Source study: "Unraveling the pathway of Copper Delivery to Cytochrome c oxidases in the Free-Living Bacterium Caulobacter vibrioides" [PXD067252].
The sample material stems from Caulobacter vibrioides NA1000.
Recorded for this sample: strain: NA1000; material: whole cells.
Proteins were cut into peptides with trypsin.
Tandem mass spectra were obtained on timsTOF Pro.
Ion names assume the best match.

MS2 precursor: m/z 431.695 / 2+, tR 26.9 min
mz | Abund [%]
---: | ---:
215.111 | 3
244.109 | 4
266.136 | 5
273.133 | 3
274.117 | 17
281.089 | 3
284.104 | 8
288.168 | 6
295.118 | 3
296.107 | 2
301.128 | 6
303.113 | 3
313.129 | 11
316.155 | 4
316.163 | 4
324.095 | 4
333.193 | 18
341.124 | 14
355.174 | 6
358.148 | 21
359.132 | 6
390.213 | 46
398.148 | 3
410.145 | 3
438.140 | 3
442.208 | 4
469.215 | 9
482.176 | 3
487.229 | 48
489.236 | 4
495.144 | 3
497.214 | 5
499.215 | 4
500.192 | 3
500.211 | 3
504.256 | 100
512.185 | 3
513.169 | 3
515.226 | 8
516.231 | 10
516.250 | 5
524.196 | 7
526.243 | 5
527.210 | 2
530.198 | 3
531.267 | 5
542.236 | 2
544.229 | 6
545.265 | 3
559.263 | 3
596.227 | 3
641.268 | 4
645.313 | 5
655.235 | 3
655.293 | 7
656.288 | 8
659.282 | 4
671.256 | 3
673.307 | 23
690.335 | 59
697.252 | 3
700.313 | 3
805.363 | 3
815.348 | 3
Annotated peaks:
| m/z | ion |
|---|---|
| 333.19 | y2 |
| 390.21 | y3 |
| 504.26 | y4 |
| 690.34 | y5 |
| 805.36 | y6 |
| 359.13 | b3 |
| 530.20 | b5 |
| 316.16 | y2-NH3 |
| 487.23 | y4-NH3 |
| 673.31 | y5-NH3 |
| 341.12 | b3-H2O |
| 512.19 | b5-H2O |
| 513.17 | b5-NH3 |
| 244.11 | internal GW |
| 273.13 | internal WN-CO |
| 301.13 | internal WN |
| 358.15 | internal WNG |
| 544.23 | internal WNGW |
Call: GDWNGWK (confidence 99%)
Modified residues: none
Formula: C40H51N11O11
Calculated mass: 861.3770 Da
Backbone bonds with an ion: 5 of 6
Taxon: Caulobacter vibrioides
Precursor neutral mass: 861.375 Da